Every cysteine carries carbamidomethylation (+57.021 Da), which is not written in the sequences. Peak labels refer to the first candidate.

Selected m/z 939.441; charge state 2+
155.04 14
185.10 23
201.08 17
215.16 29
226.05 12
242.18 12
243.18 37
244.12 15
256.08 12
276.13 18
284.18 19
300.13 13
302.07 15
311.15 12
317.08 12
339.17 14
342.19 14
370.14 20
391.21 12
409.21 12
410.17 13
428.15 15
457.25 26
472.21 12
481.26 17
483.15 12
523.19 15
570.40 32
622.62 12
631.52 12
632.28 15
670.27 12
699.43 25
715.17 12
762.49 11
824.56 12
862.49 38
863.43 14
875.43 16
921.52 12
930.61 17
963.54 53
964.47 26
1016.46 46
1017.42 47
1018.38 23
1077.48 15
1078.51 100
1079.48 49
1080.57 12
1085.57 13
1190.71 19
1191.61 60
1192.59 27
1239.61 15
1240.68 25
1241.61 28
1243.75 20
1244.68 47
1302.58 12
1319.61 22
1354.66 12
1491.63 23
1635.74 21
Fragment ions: 1078.51 y10; 1191.61 y11; 963.54 y9; 1079.48 y10 13C; 1016.46 b10; 862.49 y8; 243.18 b2; 570.40 y6; 215.16 a2; 1192.59 y11 13C; 457.25 y5; 964.47 y9 13C; 699.43 y7; 1491.63 y14 or b14-NH3; 185.10 y1; 1319.61 y12; 1635.74 y16; 370.14 y4; 930.61 p-H2O²⁺; 863.43 y8 13C; 300.13 b3; 256.08 y2; 1302.58 y12-NH3; 670.27 b7-NH3
Putative IDs:
1. IEGSGDQIDTYELSGGAR(+10), probability 0.99
Modified residues: a heavy SILAC label on R18; Formula: C71[13C]6H122N18[15N]4O32; Backbone bonds with an ion: 13 of 17; Protein match: Dynamin-1 (DNM1, Q05193); Protein's organism: Homo sapiens; Neutral mass: 1876.867 Da; Order not shown by the fragments: I1-E2, S4-D6

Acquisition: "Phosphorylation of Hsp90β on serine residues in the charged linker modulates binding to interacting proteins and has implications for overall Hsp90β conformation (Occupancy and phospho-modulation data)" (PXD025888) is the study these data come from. Species of origin: Homo sapiens. Run on Orbitrap Fusion. The fragment scans are low resolution (about ±0.5 m/z).